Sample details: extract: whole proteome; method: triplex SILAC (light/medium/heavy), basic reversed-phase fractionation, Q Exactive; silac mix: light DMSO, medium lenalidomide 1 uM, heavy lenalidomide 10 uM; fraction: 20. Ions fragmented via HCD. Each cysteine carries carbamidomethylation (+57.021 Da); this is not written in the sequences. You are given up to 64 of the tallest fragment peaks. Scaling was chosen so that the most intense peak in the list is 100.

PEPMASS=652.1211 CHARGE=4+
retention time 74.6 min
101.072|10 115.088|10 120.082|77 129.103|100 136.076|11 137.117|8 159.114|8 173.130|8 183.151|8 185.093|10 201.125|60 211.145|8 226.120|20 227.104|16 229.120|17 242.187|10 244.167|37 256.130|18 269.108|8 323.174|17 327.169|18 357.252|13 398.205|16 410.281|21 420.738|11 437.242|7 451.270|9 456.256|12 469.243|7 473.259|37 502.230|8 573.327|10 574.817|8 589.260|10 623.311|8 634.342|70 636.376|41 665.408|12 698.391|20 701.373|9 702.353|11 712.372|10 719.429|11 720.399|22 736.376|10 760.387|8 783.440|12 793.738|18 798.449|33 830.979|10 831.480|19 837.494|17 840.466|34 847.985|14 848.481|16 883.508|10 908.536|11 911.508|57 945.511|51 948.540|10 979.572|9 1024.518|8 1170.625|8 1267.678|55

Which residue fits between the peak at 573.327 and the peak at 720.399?
The observed gap, 147.072, agrees with the residue mass of phenylalanine (F), 147.068.

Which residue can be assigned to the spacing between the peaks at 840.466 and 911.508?
That is a gap of 71.042, so it matches alanine (A) (residue mass 71.037).

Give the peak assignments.
m/z 101.07: imm(Q)
m/z 120.08: imm(F)
m/z 129.10: y1-H2O
m/z 173.13: internal-SL-CO
m/z 183.15: internal-PL-CO
m/z 201.13: internal-SL
m/z 211.15: internal-PL
m/z 226.12: internal-PQ
m/z 227.10: internal-PE
m/z 229.12: internal-DL
m/z 242.19: internal-LK
m/z 244.17: y2
m/z 323.17: internal-PPQ
m/z 357.25: y3
m/z 410.28: b4
m/z 420.74: b8 2+
m/z 437.24: internal-PLPE
m/z 451.27: internal-KPPQ
m/z 456.26: b9 2+
m/z 473.26: y8 2+
m/z 502.23: internal-PEFGA
m/z 573.33: y5
m/z 634.34: y11 2+
m/z 636.38: b6
m/z 698.39: y12 2+
m/z 702.35: internal-PQFTDL
m/z 720.40: y6
m/z 783.44: b7
m/z 798.45: y14 2+
m/z 830.98: b16 2+
m/z 831.48: b16 2+ 13C
m/z 840.47: b8
m/z 847.99: y15 2+
m/z 848.48: y15 2+ 13C
m/z 883.51: y16 2+
m/z 911.51: b9
m/z 945.51: y8
m/z 1170.63: y10
m/z 1267.68: y11

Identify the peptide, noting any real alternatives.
{"KAPLPEFGAVSLKPPQPQFTDLPK": "very strong"}

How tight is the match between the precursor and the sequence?
The error is +9.1 ppm relative to the theoretical m/z of 652.1152.

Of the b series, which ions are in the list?
b4, b6, b7, b8, b9 and b16.

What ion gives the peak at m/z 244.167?
m/z 244.167: y2, the last 2 residues (PK), charge 1+.

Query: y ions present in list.
y2, y3, y5, y6, y8, y10, y11, y12, y14, y15 and y16.